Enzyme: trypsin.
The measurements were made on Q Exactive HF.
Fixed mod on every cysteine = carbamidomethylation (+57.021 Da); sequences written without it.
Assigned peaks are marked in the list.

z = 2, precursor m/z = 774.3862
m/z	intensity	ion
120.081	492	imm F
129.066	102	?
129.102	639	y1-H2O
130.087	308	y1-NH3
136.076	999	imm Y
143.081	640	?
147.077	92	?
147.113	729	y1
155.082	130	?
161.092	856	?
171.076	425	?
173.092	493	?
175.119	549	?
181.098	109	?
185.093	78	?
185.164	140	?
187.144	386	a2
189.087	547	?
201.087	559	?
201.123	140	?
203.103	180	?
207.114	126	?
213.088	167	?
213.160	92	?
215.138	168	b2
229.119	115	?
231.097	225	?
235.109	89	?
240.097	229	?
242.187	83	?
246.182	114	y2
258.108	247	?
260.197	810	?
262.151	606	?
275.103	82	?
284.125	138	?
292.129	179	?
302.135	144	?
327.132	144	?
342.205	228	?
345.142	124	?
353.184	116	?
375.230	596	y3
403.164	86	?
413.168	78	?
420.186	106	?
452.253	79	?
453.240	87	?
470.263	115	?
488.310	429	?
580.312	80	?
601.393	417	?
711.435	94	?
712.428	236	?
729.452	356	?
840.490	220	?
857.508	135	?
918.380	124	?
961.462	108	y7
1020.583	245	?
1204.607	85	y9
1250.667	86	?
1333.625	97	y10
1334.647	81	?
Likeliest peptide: TLEDKFFEYEVK (prob. 0.98)
Elemental formula: C73H106N14O23; Precursor mass error: +1.5 ppm; Backbone bonds with an ion: 6 of 11; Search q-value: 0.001